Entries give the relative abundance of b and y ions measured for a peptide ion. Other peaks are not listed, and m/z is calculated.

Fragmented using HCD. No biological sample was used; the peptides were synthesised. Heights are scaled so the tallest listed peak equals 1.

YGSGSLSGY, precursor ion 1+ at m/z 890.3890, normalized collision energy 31
182.08 [0.67] (y1)
221.09 [0.52] (b2)
239.10 [0.67] (y2)
308.12 [0.62] (b3)
326.13 [1.00] (y3)
365.15 [0.38] (b4)
439.22 [0.30] (y4)
452.18 [0.63] (b5)
526.25 [0.07] (y5)
565.26 [0.37] (b6)
583.27 [0.07] (y6)
652.29 [0.30] (b7)
670.30 [0.08] (y7)
709.32 [0.19] (b8)
727.33 [0.12] (y8)

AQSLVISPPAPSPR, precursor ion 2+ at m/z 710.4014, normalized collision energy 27
200.10 [0.23] (b2)
272.17 [0.03] (y2)
287.14 [0.18] (b3)
361.20 [0.05] (y7 2+)
400.22 [0.15] (b4)
456.26 [0.11] (y4)
499.29 [0.21] (b5)
527.29 [0.01] (y5)
612.37 [0.09] (b6)
624.35 [0.06] (y6)
699.40 [0.08] (b7)
721.40 [1.00] (y7)
808.43 [0.86] (y8)
921.52 [0.87] (y9)
964.55 [0.01] (b10)
1020.58 [0.40] (y10)
1133.67 [0.08] (y11)
1220.70 [0.24] (y12)

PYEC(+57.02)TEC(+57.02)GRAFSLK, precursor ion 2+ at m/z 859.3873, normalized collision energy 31
147.11 [0.38] (y1)
260.20 [0.26] (y2)
261.12 [0.98] (b2)
347.23 [0.37] (y3)
390.17 [0.78] (b3)
494.30 [0.14] (y4)
550.20 [0.29] (b4)
565.33 [0.12] (y5)
577.22 [0.09] (b9 2+)
584.79 [0.04] (y10 2+)
612.74 [0.14] (b10 2+)
651.24 [0.07] (b5)
664.81 [0.32] (y11 2+)
686.28 [0.19] (b11 2+)
721.44 [0.06] (y6)
729.33 [0.80] (y12 2+)
729.79 [0.69] (b12 2+)
778.46 [0.30] (y7)
780.29 [0.09] (b6)
786.33 [0.18] (b13 2+)
810.86 [1.00] (y13 2+)
938.49 [0.56] (y8)
940.32 [0.03] (b7)
1067.53 [0.46] (y9)
1153.44 [0.14] (b9)
1168.58 [0.59] (y10)
1224.48 [0.12] (b10)
1328.61 [0.83] (y11)
1371.55 [0.19] (b11)
1457.65 [0.79] (y12)
1571.66 [0.19] (b13)
1620.71 [0.22] (y13)

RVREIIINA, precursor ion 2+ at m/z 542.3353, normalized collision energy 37
204.10 [0.68] (y2)
256.18 [0.05] (b2)
271.16 [0.62] (b4 2+)
317.18 [0.11] (y3)
327.71 [0.64] (b5 2+)
384.25 [1.00] (b6 2+)
412.28 [0.16] (b3)
440.79 [0.66] (b7 2+)
497.81 [0.79] (b8 2+)
541.32 [0.04] (b4)
654.40 [0.12] (b5)
767.49 [0.30] (b6)
880.57 [0.12] (b7)
927.56 [0.12] (y8)